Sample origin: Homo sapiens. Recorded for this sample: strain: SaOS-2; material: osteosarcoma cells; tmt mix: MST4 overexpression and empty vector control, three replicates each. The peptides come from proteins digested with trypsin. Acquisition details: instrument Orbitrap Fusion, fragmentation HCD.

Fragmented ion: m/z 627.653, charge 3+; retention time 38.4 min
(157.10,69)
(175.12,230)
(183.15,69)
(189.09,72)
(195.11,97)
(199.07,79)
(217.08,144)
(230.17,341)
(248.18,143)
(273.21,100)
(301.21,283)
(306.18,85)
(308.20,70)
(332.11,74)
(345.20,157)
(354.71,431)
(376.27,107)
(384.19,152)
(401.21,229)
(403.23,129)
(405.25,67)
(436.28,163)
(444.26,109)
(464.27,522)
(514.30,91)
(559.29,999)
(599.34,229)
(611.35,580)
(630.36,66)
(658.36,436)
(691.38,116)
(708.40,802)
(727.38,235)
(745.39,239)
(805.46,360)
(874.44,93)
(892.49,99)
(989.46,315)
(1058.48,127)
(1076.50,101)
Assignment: (+229.16)-DVDVSEDSPPPLPER [secure, 99%]
Calculated monoisotopic mass: 1879.9366 Da; Explained intensity: 81%; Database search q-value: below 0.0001; Order taken from the database: P13-E14
What each peak is: 559.29 b3; 708.40 y6; 611.35 y5; 658.36 b4; 354.71 y6 2+; 805.46 y7; 230.17 cleaved tag; 989.46 b7; 745.39 b5; 727.38 b5-H2O; 175.12 y1; 401.21 y3; 345.20 b1; 384.19 y3-NH3; 217.08 SE internal; 403.23 y7 2+; 1058.48 b8-H2O; 691.38 y6-NH3; 444.26 b2; 1076.50 b8; 892.49 y8; 195.11 PP internal; 874.44 b6; 514.30 y4; 306.18 y5 2+; 199.07 SE-H2O internal; 332.11 SED internal; 189.09 SE-CO internal; 308.20 PPL internal; 405.25 PPPL internal; 630.36 a4